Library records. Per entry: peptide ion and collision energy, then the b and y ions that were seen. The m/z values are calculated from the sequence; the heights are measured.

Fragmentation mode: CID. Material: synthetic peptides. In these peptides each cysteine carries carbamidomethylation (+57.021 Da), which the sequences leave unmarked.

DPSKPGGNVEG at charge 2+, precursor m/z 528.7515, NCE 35
205.082[6] y2
213.087[6] b2
300.119[10] b3
304.150[1] y3
418.193[6] y4
422.712[12] y9^2
426.714[11] b9^2
428.214[32] b4
471.238[11] y10^2
491.235[100] b10^2
629.289[57] y7
639.310[3] b7
753.353[6] b8
757.384[9] y8
844.416[11] y9
852.421[39] b9

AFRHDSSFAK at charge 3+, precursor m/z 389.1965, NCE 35
147.113[15] y1
218.150[6] y2
219.113[6] b2
226.629[2] y4^2
256.640[39] b4^2
270.145[2] y5^2
314.154[69] b5^2
327.658[4] y6^2
357.670[48] b6^2
365.218[34] y3
375.214[15] b3
396.188[4] y7^2
401.186[21] b7^2
452.250[41] y4
474.238[38] y8^2
474.720[100] b8^2
510.238[58] b9^2
512.273[19] b4
539.282[57] y5
547.773[31] y9^2
627.300[5] b5
654.309[25] y6
714.332[2] b6
801.364[6] b7
948.432[2] b8

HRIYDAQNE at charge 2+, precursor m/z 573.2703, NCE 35
262.103[28] y2
294.167[14] b2
378.693[5] b6^2
390.162[5] y3
407.251[12] b3
442.722[42] b7^2
461.199[27] y4
499.744[100] b8^2
685.342[30] b5
756.379[19] b6
852.373[10] y7
884.437[67] b7
998.480[4] b8

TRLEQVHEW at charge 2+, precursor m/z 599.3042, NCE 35
205.097[5] y1
258.156[2] b2
334.140[2] y2
371.240[3] b3
432.738[44] b7^2
470.730[2] y7^2
471.199[19] y3
497.259[100] b8^2
500.283[8] b4
548.780[3] y8^2
570.267[7] y4
628.341[8] b5
698.326[3] y5
727.410[36] b6
827.368[2] y6
864.469[37] b7
940.452[3] y7
993.511[4] b8

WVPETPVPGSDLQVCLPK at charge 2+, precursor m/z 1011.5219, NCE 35
607.316[4] y11^2
613.298[2] b5
705.376[3] y13^2
755.900[3] y14^2
809.419[4] b7
857.491[2] y7
868.948[100] y16^2
1213.625[30] y11
1409.746[18] y13
1510.793[2] y14
1736.889[2] y16